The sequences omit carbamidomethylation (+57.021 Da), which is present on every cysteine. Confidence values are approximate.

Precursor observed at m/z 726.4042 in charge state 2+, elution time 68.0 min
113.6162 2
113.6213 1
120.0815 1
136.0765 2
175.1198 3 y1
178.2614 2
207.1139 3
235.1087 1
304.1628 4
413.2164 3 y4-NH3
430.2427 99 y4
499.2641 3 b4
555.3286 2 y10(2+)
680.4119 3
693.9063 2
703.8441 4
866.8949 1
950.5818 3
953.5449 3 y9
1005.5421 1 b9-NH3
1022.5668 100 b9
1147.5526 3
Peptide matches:
* INDRPVLVDPGTR (confidence 90%)
Modified residues: none; Calculated monoisotopic mass: 1450.7892 Da; Precursor error: +3.2 ppm; Matched intensity: 87%; From protein: Hypothetical conserved protein (RHE_CH03012, Q2K5V7); Location: 186-198; Observed mass: 1450.794 Da; Order not fixed by the main ion series: I1-D3, P5-D9, P10-T12

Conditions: The sample was obtained from Rhizobium etli CFN 42. Experimental condition: strain: CFN42; material: bacteroids from root nodules; setting: symbiosis with Phaseolus vulgaris; time: 18 days post-inoculation. Protein digestion was performed with trypsin. Spectra were recorded on LTQ using HCD fragmentation.